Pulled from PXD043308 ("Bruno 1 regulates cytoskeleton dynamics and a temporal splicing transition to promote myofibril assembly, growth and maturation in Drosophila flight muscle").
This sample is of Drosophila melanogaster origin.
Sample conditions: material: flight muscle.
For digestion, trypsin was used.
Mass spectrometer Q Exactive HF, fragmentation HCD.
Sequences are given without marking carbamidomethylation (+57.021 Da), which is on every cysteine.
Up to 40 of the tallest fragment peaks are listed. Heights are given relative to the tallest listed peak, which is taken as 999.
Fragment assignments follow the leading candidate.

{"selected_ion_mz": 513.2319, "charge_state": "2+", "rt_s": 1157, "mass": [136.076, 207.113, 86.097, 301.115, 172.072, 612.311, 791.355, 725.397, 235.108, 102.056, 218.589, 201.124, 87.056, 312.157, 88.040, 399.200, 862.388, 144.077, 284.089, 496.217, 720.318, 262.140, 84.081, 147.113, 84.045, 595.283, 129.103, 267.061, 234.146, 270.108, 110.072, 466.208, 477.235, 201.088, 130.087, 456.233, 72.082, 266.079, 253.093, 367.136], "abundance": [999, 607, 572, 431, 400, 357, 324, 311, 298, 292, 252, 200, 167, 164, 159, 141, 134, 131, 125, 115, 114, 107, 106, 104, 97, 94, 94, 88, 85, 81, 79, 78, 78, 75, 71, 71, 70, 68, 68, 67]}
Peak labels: y_1 147.113, y_2 234.146, y_4 477.235, y_6 720.318, y_7 791.355, y_8 862.388, b_2 235.108, y_1-H2O 129.103, y_1-NH3 130.087, a_2 207.113, immonium E-H2O 84.045, immonium K-NH3 84.081, immonium N 87.056, immonium E 102.056, immonium Y 136.076
Proposed sequence: YAANENESK (high, 99%)
Modified residues: none
Mass error: +3.0 ppm
Intensity explained: 45%
Bond coverage: 6 of 8
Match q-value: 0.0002
Stretches of unproven order: N4-E5, N6-E7